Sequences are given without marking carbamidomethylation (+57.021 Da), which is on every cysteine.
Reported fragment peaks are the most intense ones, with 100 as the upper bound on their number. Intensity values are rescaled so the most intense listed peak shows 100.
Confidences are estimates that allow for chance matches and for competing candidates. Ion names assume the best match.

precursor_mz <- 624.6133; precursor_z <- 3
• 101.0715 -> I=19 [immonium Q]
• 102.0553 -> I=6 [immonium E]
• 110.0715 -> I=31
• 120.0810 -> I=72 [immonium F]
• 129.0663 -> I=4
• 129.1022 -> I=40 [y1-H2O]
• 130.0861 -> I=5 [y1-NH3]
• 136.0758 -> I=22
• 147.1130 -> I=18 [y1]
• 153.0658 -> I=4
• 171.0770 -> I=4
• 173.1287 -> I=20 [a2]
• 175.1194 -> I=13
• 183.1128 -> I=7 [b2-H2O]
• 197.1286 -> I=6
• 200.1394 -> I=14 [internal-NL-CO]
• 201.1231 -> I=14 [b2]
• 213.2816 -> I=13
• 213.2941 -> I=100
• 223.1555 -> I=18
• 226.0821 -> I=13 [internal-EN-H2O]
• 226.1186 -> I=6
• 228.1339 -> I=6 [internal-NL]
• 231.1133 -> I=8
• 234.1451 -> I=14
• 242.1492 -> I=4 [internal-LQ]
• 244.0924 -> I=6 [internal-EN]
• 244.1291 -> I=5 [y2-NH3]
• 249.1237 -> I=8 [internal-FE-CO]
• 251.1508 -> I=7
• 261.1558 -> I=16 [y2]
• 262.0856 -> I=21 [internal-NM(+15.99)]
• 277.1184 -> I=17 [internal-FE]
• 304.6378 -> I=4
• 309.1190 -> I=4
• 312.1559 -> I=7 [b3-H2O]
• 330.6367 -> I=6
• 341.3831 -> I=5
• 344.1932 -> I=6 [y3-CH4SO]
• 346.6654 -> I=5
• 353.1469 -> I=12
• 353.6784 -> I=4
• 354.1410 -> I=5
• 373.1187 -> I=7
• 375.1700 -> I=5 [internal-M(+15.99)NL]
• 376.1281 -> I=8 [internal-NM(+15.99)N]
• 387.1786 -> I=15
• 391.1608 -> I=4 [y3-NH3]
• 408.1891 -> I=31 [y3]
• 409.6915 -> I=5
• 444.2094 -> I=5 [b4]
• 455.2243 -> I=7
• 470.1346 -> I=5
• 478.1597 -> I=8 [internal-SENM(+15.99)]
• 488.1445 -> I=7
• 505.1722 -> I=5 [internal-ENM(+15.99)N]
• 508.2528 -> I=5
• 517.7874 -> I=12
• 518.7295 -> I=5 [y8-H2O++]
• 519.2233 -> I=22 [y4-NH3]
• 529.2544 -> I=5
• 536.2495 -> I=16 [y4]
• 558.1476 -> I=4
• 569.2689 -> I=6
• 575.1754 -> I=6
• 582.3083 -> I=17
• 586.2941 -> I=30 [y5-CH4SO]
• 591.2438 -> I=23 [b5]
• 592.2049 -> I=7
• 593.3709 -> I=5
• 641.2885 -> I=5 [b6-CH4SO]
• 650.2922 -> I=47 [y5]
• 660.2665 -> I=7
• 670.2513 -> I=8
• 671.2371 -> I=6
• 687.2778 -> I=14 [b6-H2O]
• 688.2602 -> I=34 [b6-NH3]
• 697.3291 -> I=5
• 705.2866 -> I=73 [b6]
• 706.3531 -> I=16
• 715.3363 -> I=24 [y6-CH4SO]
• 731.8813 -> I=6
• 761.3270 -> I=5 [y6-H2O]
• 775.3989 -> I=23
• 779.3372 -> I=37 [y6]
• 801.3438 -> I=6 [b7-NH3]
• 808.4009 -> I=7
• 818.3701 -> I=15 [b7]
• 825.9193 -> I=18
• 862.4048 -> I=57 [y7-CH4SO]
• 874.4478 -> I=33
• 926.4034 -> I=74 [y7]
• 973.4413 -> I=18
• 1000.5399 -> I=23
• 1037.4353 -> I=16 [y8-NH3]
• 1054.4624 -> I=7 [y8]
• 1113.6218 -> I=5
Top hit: ISENM(+15.99)NLQFENQM(+15.99)NK
Probability: 99%
Elemental formula: C76H122N22O29S2
Backbone bonds with an ion: 12 of 14
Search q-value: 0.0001
Source protein: Cell division cycle and apoptosis regulator protein 1 (CCAR1, Q8IX12)
Protein positions: 1099-1113
Precursor neutral mass: 1870.818 Da
Order taken from the database: I1-S2, E3-N4

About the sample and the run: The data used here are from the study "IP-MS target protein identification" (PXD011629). Sample conditions: material: SDS-PAGE gel band of immunoprecipitate; treatment: immunoprecipitation with monoclonal antibody; extract: antibody pull-down, in-gel digest. The peptides result from digestion with trypsin. Fragmentation was done with HCD.